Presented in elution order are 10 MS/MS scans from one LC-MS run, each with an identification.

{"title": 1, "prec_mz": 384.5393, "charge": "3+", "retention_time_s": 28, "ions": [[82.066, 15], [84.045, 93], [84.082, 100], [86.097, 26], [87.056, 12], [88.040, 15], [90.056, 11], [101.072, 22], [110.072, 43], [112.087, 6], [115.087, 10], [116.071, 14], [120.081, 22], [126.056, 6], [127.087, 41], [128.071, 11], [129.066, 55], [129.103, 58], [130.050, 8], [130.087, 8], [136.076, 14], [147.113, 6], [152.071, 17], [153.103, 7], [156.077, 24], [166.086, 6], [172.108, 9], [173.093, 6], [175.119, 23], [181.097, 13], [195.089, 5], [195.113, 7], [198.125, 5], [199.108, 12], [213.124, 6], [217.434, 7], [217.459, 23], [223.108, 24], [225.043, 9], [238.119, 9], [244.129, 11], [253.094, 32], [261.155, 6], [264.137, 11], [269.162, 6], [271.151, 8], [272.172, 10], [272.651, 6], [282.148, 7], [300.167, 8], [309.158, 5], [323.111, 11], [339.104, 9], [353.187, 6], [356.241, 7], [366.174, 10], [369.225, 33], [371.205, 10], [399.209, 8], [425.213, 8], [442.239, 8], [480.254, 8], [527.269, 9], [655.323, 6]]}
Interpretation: NRQQQQPPR
Chance of being right: 0.90
Source protein: DUF243 domain-containing protein (HERILL_LOCUS933, A0A7R8YLK2); Protein positions: 105-113; Order taken from the database: N1-R2
Peak labels:
84.045,immonium Q-NH3
87.056,a(1)
101.072,immonium Q
112.087,immonium R-NH3
175.119,y(1)
264.137,b(4)++
271.151,b(2)
272.172,y(2)
369.225,y(3)
399.209,b(3)
480.254,y(4)-NH3
527.269,b(4)
655.323,b(5)

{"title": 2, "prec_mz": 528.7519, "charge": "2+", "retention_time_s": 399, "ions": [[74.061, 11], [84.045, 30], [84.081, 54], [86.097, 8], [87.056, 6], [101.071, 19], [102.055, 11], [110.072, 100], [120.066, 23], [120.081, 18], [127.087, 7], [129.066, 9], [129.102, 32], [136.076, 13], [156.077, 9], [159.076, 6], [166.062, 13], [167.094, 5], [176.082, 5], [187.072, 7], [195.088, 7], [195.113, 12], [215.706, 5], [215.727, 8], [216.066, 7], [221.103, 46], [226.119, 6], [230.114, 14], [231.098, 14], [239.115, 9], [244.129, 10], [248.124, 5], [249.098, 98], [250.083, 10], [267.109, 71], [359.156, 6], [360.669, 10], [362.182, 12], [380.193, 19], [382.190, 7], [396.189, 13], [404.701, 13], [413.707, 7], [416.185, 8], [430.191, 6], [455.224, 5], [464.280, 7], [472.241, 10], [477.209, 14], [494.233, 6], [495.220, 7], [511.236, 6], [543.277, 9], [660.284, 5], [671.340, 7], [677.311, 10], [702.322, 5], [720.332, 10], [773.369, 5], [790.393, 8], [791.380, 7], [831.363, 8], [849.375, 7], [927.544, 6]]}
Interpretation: EHIDKDAQT
Chance of being right: 0.99
Source protein: Uncharacterized protein (HERILL_LOCUS5469, A0A7R8UL02); Protein positions: 17-25; Order taken from the database: E1-H2, K5-A7
Peak labels:
74.061,immonium T
84.045,immonium E-H2O
84.081,immonium K-NH3
86.097,immonium L/I
101.071,immonium Q
102.055,a(1)
110.072,immonium H
120.066,y(1)
159.076,int(DA-CO)
187.072,int(DA)
230.114,y(2)-H2O
231.098,y(2)-NH3
239.115,a(2)
244.129,int(DK)
248.124,y(2)
249.098,b(2)-H2O
267.109,b(2)
359.156,int(DKD)
360.669,b(6)-H2O++
362.182,b(3)-H2O
380.193,b(3)
396.189,b(7)-H2O++
430.191,int(DKDA)
455.224,y(8)-H2O++
472.241,int(IDKD)
477.209,b(4)-H2O
495.220,b(4)
660.284,y(6)-NH3
677.311,y(6)
720.332,b(6)-H2O
773.369,y(7)-NH3
790.393,y(7)

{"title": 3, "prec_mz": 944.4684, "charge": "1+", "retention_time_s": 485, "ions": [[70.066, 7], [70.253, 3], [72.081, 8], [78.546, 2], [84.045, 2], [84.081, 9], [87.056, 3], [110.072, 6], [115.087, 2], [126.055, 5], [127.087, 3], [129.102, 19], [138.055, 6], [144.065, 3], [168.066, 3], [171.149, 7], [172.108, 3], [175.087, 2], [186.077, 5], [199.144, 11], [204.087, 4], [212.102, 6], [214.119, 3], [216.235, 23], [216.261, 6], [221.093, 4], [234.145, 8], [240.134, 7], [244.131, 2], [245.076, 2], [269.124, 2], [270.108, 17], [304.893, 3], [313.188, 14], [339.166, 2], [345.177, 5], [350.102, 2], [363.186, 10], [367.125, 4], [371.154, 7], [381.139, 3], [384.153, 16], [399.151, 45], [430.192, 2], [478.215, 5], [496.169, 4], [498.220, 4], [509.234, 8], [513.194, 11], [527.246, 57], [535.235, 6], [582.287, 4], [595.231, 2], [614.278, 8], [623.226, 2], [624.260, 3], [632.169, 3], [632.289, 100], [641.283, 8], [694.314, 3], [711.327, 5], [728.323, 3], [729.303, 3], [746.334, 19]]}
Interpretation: VVNPGDEKS
Chance of being right: 0.99
Source protein: Uncharacterized protein (HERILL_LOCUS137, A0A7R8YL45); Protein positions: 60-68; Order taken from the database: K8-S9
Peak labels:
70.066,immonium P
72.081,immonium V
84.045,immonium E-H2O
84.081,immonium K-NH3
87.056,immonium N
171.149,a(2)
199.144,b(2)
234.145,y(2)
269.124,int(NPG)
270.108,int(PGD)
313.188,b(3)
345.177,y(3)-H2O
363.186,y(3)
384.153,int(NPGD)
399.151,int(PGDE)
430.192,int(GDEK)
478.215,y(4)
527.246,int(PGDEK)
535.235,y(5)
582.287,b(6)
614.278,y(6)-H2O
632.289,y(6)
694.314,b(7)-NH3
711.327,b(7)
728.323,y(7)-H2O
729.303,y(7)-NH3
746.334,y(7)

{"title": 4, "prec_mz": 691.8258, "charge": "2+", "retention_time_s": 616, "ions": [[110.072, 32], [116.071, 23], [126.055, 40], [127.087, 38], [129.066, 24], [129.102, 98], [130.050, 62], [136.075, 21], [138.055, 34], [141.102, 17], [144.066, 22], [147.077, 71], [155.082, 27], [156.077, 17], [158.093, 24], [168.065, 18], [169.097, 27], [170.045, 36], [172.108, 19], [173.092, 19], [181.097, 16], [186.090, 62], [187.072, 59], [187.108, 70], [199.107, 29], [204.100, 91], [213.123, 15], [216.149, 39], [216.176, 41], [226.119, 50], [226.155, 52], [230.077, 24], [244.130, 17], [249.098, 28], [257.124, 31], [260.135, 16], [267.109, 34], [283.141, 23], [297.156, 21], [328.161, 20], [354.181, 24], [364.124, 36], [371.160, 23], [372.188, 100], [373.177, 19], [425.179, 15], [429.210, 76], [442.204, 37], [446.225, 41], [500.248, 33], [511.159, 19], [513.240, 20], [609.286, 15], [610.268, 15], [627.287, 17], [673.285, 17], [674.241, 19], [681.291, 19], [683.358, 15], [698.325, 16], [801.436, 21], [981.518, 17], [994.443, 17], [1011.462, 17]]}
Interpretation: NAGQAGQAGQAGPAGQ
Chance of being right: 0.99
Source protein: Uncharacterized protein (HERILL_LOCUS3987, A0A7R8YPZ6); Protein positions: 195-210; Order taken from the database: N1-A2, G3-A5, G6-Q7, G9-Q10, P13-A14
Peak labels:
129.066,y(1)-H2O
130.050,y(1)-NH3
147.077,y(1)
158.093,a(2)
186.090,b(2)
187.072,y(2)-NH3
204.100,y(2)
226.119,int(AGP)
257.124,y(3)-H2O
283.141,int(GPAG)
297.156,int(AGPA)
328.161,int(AGQA)
354.181,y(4)-H2O
372.188,y(4)
425.179,b(5)-NH3
429.210,y(5)
442.204,b(5)
500.248,y(6)
610.268,b(7)-NH3
627.287,b(7)
681.291,b(8)-NH3
698.325,b(8)
994.443,b(12)-NH3
1011.462,b(12)

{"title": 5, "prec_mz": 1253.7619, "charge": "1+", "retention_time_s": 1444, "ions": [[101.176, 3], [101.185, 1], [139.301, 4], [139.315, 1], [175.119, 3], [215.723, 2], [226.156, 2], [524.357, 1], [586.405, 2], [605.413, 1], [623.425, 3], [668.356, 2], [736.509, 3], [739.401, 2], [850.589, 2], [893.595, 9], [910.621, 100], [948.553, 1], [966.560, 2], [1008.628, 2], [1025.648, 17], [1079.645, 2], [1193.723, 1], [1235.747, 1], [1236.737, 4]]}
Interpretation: LDDPKVAKVLR
Chance of being right: 0.99
Source protein: Uncharacterized protein (HERILL_LOCUS6160, A0A7R8UMF6); Protein positions: 19-29; Order taken from the database: L1-D2, P4-V6, K8-V9
Peak labels:
175.119,y(1)
226.156,int(PK)
524.357,int(PKVAK)
586.405,y(5)
623.425,int(PKVAKV)
668.356,b(6)
739.401,b(7)
893.595,y(8)-NH3
910.621,y(8)
948.553,b(9)-H2O
966.560,b(9)
1008.628,y(9)-NH3
1025.648,y(9)
1079.645,b(10)
1235.747,p-H2O
1236.737,p-NH3

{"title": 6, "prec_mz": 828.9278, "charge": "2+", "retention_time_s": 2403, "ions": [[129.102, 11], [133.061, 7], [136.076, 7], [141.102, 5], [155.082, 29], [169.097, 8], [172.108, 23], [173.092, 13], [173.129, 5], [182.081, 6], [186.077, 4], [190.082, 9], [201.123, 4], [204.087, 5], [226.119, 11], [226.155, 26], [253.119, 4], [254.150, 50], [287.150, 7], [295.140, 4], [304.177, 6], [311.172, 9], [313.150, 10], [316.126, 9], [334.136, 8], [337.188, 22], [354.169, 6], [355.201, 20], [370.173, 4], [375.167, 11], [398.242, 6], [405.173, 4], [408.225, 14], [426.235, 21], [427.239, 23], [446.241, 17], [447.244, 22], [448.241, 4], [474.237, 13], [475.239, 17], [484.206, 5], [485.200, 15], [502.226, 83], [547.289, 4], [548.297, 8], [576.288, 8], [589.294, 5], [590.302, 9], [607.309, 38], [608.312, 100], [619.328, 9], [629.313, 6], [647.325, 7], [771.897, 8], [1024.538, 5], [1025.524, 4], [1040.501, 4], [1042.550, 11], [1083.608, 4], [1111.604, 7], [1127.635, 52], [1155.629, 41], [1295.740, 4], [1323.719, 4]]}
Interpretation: FRPQGQGGLTIPAGSGN
Chance of being right: 0.90
Source protein: Kazal-like domain-containing protein (HERILL_LOCUS6581, A0A7R8UN95); Protein positions: 71-87; Order taken from the database: F1-R2, P3-T10, G14-S15
Peak labels:
133.061,y(1)
190.082,y(2)
226.119,int(PAG)
287.150,b(2)-NH3
304.177,b(2)
313.150,int(PAGS)
316.126,y(4)-H2O
334.136,y(4)
370.173,int(PAGSG)
405.173,y(5)
485.200,y(6)-NH3
502.226,y(6)
1024.538,b(10)-H2O
1025.524,b(10)-NH3
1042.550,b(10)
1127.635,a(11)
1155.629,b(11)
1323.719,b(13)

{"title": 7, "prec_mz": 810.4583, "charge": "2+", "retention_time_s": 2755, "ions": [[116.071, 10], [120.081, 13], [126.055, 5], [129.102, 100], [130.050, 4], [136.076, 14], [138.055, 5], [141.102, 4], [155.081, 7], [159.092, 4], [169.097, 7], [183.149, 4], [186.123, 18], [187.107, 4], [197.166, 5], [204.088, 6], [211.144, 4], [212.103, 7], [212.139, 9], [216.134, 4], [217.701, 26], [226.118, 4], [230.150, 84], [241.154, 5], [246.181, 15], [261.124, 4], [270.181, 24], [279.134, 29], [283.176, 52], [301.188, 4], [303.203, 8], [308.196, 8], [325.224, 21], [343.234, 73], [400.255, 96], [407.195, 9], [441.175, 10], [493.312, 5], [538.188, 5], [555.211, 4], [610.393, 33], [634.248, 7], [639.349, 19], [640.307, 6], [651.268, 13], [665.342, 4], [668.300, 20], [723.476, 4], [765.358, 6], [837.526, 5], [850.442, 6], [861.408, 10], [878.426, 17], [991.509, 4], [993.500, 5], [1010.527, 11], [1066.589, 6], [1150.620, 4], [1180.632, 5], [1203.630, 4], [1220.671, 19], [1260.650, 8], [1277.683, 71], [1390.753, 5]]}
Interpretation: TKIPNNDNLPLPGKV
Chance of being right: 0.99
Source protein: Uncharacterized protein (HERILL_LOCUS11319, A0A7R8YWS3); Protein positions: 146-160; Order taken from the database: T1-K2, N6-D7, P10-L11, K14-V15
Peak labels:
155.081,int(PG)
183.149,int(IP-CO)
186.123,int(GK)
211.144,int(IP)
212.103,int(PN)
212.139,b(2)-H2O
230.150,b(2)
246.181,y(2)
283.176,int(PGK)
303.203,y(3)
308.196,int(PLP)
325.224,b(3)-H2O
343.234,b(3)
400.255,y(4)
441.175,int(PNND)
493.312,int(PLPGK)
610.393,y(6)
639.349,y(12)++
668.300,int(PNNDNL)
723.476,y(7)
837.526,y(8)
993.500,b(9)-NH3
1010.527,b(9)
1066.589,y(10)
1180.632,y(11)
1203.630,b(11)-NH3
1220.671,b(11)
1260.650,y(12)-NH3
1277.683,y(12)

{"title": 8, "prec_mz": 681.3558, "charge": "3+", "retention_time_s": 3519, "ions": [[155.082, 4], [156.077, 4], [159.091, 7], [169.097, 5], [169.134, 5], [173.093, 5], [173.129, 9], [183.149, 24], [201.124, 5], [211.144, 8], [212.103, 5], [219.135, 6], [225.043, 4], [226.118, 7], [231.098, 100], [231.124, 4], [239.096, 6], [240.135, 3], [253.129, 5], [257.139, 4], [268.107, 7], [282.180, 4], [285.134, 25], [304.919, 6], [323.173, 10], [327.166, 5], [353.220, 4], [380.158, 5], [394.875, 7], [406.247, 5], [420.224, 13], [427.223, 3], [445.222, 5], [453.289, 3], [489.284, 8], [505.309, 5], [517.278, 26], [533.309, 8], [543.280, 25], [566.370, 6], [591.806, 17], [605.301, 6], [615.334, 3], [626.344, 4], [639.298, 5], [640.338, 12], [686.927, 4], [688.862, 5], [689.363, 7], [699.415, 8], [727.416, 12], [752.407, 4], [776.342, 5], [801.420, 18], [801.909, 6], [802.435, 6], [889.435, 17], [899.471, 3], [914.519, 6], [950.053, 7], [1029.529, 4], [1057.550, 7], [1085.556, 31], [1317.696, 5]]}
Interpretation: FHPEGAHLPVPPPPQPIPD
Chance of being right: 0.99
Order taken from the database: F1-H2, P3-A6, P9-V10, P14-Q15, P16-I17, P18-D19
Peak labels:
183.149,int(LP-CO)
211.144,int(LP)
226.118,int(PQ)
231.098,y(2)
257.139,a(2)
285.134,b(2)
323.173,int(PPQ)
420.224,int(PPPQ)
445.222,b(8)++
517.278,int(PPPPQ)
533.309,int(PPQPI)
543.280,b(10)++
591.806,b(11)++
639.298,b(6)
640.338,b(12)++
688.862,b(13)++
689.363,b(13)++ 13C
776.342,b(7)
801.420,b(15)++
889.435,b(8)
1085.556,b(10)

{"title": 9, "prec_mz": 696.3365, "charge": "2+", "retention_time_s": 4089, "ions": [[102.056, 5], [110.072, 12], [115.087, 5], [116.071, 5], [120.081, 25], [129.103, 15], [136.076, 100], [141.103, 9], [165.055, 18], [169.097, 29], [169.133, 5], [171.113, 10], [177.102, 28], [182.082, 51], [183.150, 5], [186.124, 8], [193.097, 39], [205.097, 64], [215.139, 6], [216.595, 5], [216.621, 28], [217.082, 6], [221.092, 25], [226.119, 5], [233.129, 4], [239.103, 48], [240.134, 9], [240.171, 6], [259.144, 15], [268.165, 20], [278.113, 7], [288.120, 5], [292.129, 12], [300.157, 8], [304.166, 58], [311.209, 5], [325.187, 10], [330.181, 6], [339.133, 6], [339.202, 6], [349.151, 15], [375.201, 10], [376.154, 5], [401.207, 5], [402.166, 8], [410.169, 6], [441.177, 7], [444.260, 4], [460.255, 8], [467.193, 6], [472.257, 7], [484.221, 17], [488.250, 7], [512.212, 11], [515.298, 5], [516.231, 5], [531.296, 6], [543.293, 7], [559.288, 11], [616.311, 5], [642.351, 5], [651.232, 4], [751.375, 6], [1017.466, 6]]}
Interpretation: GFVAPAVGYAGYGY
Chance of being right: 0.99
Order taken from the database: G1-F2, V7-G11
Peak labels:
120.081,immonium F
136.076,immonium Y
141.103,int(AP-CO)
169.097,int(AP)
171.113,int(VA)
177.102,a(2)
182.082,y(1)
205.097,b(2)
221.092,y(2)-H2O
239.103,y(2)
240.134,int(APA)
268.165,int(VAP)
278.113,int(GYG)
292.129,int(GYA)
304.166,b(3)
325.187,int(PAVG)
339.202,int(VAPA)
349.151,int(GYAG)
375.201,b(4)
402.166,y(3)
441.177,y(4)-H2O
444.260,a(5)
472.257,b(5)
488.250,int(PAVGY)
515.298,a(6)
543.293,b(6)
559.288,int(PAVGYA)
1017.466,y(10)

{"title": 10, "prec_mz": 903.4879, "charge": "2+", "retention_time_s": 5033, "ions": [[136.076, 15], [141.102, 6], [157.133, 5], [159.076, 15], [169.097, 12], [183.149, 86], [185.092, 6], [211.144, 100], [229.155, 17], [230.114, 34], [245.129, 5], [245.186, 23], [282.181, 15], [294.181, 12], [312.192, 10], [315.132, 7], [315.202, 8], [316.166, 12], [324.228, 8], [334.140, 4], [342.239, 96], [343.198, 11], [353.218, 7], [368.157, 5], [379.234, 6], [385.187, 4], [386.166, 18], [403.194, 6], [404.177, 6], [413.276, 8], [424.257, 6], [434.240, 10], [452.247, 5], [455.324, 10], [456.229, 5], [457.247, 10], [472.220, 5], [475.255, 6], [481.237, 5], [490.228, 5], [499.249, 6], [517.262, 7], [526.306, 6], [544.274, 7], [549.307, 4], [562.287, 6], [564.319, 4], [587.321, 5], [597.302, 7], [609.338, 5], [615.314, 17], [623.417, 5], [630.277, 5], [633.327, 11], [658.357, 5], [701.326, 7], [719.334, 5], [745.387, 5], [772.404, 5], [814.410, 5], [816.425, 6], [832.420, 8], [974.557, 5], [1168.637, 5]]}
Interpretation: SAAISSPFAPLTYSAPLL
Chance of being right: 0.90
Source protein: Uncharacterized protein (HERILL_LOCUS5712, A0A7R8YRQ0); Protein positions: 134-151; Order taken from the database: S1-A2, P7-A9, P10-S14
Peak labels:
136.076,immonium Y
159.076,b(2)
230.114,b(3)
245.186,y(2)
282.181,int(APL)
294.181,int(PLT-H2O)
312.192,int(PLT)
315.202,a(4)
316.166,int(PFA)
324.228,y(3)-H2O
342.239,y(3)
343.198,b(4)
413.276,y(4)
475.255,int(PLTY)
499.249,b(6)-H2O
517.262,b(6)
526.306,int(PFAPL)
562.287,int(PLTYS)
633.327,int(PLTYSA)
814.410,b(9)-H2O
832.420,b(9)
974.557,y(9)

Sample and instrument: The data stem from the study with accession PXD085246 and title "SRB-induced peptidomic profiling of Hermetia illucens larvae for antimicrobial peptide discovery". Organism of origin: Hermetia illucens. The study looks for antimicrobial peptides that black soldier fly larvae make when challenged with the sulfate-reducing bacterium Desulfovibrio vulgaris. Fifth-instar larvae injected with D. vulgaris were compared with untreated control larvae by peptidomics, and upregulated peptides were screened as antimicrobial candidates. Whole larvae collected 24 h after injection were ground in liquid nitrogen and lysed in 8 M urea with protease inhibitor, sonicated and centrifuged; peptides were collected by ultrafiltration and analysed by EASY-nLC 1200 nanoLC-MS/MS on a Q Exactive HF-X. Recorded for this sample: material: whole larvae; time: fifth-instar larvae, 24 h after challenge; treatment: untreated control; extract: 8 M urea lysate, ultrafiltration filtrate (peptides). Digestion: none; peptides measured without protease treatment. MS/MS on Q Exactive HF-X, fragmentation by HCD.